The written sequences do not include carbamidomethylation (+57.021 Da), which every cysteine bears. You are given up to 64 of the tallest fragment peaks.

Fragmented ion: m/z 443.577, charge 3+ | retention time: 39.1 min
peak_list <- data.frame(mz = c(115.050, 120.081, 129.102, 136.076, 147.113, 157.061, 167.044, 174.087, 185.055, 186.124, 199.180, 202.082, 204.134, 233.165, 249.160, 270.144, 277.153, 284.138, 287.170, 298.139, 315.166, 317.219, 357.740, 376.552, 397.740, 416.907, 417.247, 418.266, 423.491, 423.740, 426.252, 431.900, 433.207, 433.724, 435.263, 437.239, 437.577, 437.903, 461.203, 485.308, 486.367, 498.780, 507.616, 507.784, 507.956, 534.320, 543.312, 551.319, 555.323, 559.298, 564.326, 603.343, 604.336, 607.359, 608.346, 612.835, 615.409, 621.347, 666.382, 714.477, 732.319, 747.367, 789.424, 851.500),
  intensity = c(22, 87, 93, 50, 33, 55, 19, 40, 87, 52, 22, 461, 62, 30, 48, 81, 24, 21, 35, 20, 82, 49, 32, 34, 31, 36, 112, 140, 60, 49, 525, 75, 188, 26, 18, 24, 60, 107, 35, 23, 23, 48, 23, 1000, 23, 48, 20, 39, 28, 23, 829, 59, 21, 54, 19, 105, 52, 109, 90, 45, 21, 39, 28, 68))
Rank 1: SNIYGKTFTLGK
Estimated probability: 0.99
Chemical formula: C61H97N15O18; Calculated mass: 1327.7136 Da; Explained intensity: 78%; Precursor neutral mass: 1327.709 Da
Ion assignments:
ion	m/z
imm(F)	120.08
y1-H2O	129.10
imm(Y)	136.08
y1	147.11
a2	174.09
b2-NH3	185.06
y2-H2O	186.12
b2	202.08
y2	204.13
int IY-CO	249.16
int IY	277.15
a3	287.17
b3-NH3	298.14
b3	315.17
y3	317.22
y10^3	376.55
y7^2	397.74
y8-H2O^2	417.25
y4	418.27
y8^2	426.25
prec-H2O^3	437.58
prec-NH3^3	437.90
b4-NH3	461.20
y9-H2O^2	498.78
y9^2	507.78
y10-H2O^2	555.32
y10^2	564.33
y11-NH3^2	612.84
y11^2	621.35
y6	666.38
b7-NH3	747.37
y8	851.50

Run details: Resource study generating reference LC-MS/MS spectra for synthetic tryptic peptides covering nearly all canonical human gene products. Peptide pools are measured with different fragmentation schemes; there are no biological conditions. Sample details: run type: standard. Which fragmentation method? HCD. No biological sample was used; the peptides were synthesised.